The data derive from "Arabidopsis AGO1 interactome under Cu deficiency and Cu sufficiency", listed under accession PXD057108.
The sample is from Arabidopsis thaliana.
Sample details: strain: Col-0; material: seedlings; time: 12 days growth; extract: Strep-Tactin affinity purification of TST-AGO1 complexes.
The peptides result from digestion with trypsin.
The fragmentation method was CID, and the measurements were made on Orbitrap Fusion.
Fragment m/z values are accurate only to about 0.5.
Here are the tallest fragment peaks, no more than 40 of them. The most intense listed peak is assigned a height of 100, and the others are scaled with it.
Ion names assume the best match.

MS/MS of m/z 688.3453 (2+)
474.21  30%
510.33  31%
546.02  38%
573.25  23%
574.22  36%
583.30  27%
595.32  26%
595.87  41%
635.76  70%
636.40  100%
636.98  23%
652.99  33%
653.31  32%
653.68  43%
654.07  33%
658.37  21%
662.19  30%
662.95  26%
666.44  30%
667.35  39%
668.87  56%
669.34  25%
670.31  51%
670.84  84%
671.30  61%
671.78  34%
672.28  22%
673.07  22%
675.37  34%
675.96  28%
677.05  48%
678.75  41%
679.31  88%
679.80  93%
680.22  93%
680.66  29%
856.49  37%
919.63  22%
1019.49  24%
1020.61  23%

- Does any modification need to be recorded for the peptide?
  Yes: carbamidomethylation on C6.

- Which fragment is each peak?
  583.30 is y5; 856.49 is y7 +C(+57.02)I; 1019.49 is y8 +Y; 510.33 is y8++; 546.02 is y9++ +A; 595.32 is y10++ +V; 652.99 is y11++ +D; 680.22 is b6; 679.31 is precursor-H2O++

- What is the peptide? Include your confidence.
  ADVAYC(+57.02)IHALSR
Probability correct: 99%

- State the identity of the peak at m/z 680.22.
  m/z 680.22 is due to b6, that is, the first 6 residues (ADVAYC), charge 1+.

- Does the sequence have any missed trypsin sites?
  No.

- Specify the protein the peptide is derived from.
  Putative clathrin assembly protein At1g14910 (At1g14910, P94017), residues 66 to 77 (not unique: other genes encoding it, 8).